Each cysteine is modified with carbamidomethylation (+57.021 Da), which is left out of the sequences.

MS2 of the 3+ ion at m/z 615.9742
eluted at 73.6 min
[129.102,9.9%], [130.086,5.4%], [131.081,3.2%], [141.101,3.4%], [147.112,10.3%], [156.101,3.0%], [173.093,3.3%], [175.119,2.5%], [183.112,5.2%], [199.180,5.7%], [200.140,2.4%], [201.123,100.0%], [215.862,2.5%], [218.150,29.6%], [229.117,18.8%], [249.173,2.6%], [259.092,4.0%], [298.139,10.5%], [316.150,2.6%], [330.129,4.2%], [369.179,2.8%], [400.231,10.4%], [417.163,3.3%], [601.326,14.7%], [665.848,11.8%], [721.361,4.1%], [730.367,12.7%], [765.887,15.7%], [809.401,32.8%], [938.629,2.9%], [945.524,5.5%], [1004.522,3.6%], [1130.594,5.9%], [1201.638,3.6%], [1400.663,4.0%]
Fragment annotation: 147.112 = y(1), 218.150 = y(2), 945.524 = y(8), 1130.594 = y(10), 1201.638 = y(11), 601.326 = y(11)^2, 665.848 = y(12)^2, 730.367 = y(13)^2, 765.887 = y(14)^2, 809.401 = y(15)^2, 229.117 = b(2), 316.150 = b(3), 1400.663 = b(13), 129.102 = y(1)-H2O, 130.086 = y(1)-NH3, 200.140 = y(2)-H2O, 721.361 = y(13)-H2O^2, 298.139 = b(3)-H2O, 369.179 = b(4)-H2O, 201.123 = a(2), 259.092 = int. EE, 330.129 = int. AEE, 417.163 = int. SAEE
Candidates:
  DLSAEEAGQIKEELDAK, probability 99%
Formula: C77H128N20O32
Mass error: +0.2 ppm
Source protein: Flagellar M-ring protein (fliF, P23447)
Location: 56-72
Precursor neutral mass: 1844.901 Da

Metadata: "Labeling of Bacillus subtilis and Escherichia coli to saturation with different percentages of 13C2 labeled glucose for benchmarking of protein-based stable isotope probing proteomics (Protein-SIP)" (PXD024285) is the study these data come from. Species listed for the study: Escherichia coli and Bacillus subtilis subsp. subtilis 6051-HGW. Conditions of this sample: strain: ATCC 6051; material: cells; medium: Bacillus minimal medium with glucose; treatment: glucose-2-13C labeling; dose: 0% 13C2 glucose (natural abundance). Proteolysis was carried out with trypsin. Instrument: Q Exactive Plus; fragmentation: HCD.